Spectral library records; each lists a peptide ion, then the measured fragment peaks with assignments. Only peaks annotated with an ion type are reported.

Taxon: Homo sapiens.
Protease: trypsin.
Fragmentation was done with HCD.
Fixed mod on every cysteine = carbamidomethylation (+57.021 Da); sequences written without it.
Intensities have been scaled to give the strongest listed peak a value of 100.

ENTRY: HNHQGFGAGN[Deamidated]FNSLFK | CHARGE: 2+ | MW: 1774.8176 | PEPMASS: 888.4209
#mz|intensity|annotation
110.0722|30|imm H
120.0818|6|imm F
129.1032|17|y1-H2O
130.0874|5|y1-NH3
147.1137|17|y1
235.0840|26|b2-NH3
252.1105|100|b2
266.1254|10|int. HQ
276.1721|5|y2-H2O
294.1829|44|y2
371.1594|67|b3-H2O
380.1684|5|int. NHQ
389.1704|17|b3
407.2671|17|y3
494.2987|12|y4
500.2052|6|b4-NH3
511.2195|15|b10²⁺
517.2286|25|b4
584.7524|5|b11²⁺
608.3440|11|y5
641.7706|6|b12²⁺
676.2853|38|b13-H2O²⁺
685.2870|29|b13²⁺
721.3185|16|b6
732.8268|12|b14-H2O²⁺
733.3267|24|b14-NH3²⁺
741.8375|10|b14²⁺
742.3352|11|b14²⁺ 13C
754.3573|4|y14-NH3²⁺
755.4149|53|y6
762.8682|29|y14²⁺
778.3348|5|b7
811.3786|5|y15-NH3²⁺
811.8871|6|y15-NH3²⁺ 13C
815.3618|15|b15²⁺
819.8875|25|y15²⁺
849.3851|12|b8
870.4358|18|y7
879.4204|14|precursor-H2O²⁺
879.9124|72|precursor-NH3²⁺
906.4048|14|b9
927.4630|16|y8
1021.4271|22|b10
1055.5144|21|y10
1259.6151|30|y12
1370.6561|20|y13-NH3
1387.6624|12|y13
1465.6143|10|b14-NH3
1524.7203|15|y14
Confidence: near certain, 99%